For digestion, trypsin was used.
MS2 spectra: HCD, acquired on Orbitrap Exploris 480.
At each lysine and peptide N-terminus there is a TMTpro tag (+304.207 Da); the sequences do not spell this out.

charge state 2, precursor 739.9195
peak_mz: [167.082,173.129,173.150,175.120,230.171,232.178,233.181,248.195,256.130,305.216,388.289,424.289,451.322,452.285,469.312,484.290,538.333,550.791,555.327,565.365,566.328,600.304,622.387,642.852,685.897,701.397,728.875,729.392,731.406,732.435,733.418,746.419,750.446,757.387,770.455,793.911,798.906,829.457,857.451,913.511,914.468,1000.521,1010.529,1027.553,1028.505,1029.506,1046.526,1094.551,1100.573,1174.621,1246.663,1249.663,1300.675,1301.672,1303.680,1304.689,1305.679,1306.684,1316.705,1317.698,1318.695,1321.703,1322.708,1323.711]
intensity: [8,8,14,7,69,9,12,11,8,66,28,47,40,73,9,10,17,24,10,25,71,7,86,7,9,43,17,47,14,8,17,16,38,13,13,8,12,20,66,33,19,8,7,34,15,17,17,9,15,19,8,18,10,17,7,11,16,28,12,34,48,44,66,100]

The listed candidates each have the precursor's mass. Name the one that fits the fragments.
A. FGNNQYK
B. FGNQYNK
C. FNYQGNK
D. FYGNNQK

Answer: C

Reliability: confident, 99%
Matched peaks: 305.216 = whole tag; 424.289 = a1; 451.322 = y1; 452.285 = b1; 538.333 = a2; 565.365 = y2; 566.328 = b2; 622.387 = y3; 701.397 = a3; 729.392 = b3; 731.406 = parent-NH3++; 732.435 = y4-H2O; 733.418 = y4-NH3; 750.446 = y4; 829.457 = a4; 857.451 = b4; 913.511 = y5; 914.468 = b5; 1010.529 = y6-NH3; 1027.553 = y6